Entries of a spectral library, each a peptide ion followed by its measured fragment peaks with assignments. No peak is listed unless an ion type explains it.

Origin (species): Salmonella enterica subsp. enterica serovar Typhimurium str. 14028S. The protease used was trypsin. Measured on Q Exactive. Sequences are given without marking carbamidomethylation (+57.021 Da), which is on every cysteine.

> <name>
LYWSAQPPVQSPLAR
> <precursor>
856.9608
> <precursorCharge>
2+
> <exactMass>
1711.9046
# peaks
136.076: 3 (immonium Y), 159.092: 10 (immonium W), 249.159: 4 (a2), 277.156: 3 (b2), 543.322: 3 (y5), 621.307: 2 (b5), 867.503: 6 (y8), 964.558: 100 (y9)
1092.614: 9 (y10), 1163.669: 6 (y11), 1250.693: 7 (y12)
Confidence: 0.99